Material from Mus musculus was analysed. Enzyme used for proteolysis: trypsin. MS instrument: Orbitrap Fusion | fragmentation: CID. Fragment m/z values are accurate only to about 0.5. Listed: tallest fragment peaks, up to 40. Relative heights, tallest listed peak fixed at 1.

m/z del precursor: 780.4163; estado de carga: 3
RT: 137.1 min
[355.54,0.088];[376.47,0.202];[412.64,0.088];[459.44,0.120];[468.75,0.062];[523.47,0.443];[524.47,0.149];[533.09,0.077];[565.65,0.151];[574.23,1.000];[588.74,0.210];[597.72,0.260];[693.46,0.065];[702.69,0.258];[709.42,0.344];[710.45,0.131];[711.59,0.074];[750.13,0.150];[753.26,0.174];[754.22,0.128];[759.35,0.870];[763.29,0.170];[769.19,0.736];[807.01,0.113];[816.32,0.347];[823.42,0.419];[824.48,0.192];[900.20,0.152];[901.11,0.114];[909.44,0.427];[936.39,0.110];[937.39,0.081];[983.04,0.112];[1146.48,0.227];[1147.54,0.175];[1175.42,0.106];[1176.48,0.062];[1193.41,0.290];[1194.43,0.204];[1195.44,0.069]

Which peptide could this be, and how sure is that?
EATEK[TMT6plex]EFEPLLNWM[Oxidation]K[TMT6plex] (99%)

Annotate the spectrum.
{"y1": 376.47, "y2": 523.47, "y3": 709.42, "y3(2+)": 355.54, "y4": 823.42, "y5": 936.39, "y5(2+)": 468.75, "y7": 1146.48, "y7(2+)": 574.23, "b6(2+)": 459.44, "b7(2+)": 533.09, "b8": 1193.41, "b8(2+)": 597.72, "b10(2+)": 702.69, "b11(2+)": 759.35, "b12(2+)": 816.32, "b13(2+)": 909.44, "b10-H2O(2+)": 693.46, "b11-H2O(2+)": 750.13, "b12-H2O(2+)": 807.01, "b13-H2O(2+)": 900.20, "y2 13C": 524.47, "y3 13C": 710.45, "y4 13C": 824.48, "y5 13C": 937.39, "y7 13C": 1147.54, "b8 13C": 1194.43}

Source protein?
Endoplasmin (Hsp90b1, P08113), residues 609 to 623.

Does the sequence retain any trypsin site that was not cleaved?
1, on the C-terminal side of K5.

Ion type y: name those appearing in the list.
y1, y2, y3, y4, y5 and y7.

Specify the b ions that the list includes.
b6, b7, b8, b10, b11, b12 and b13.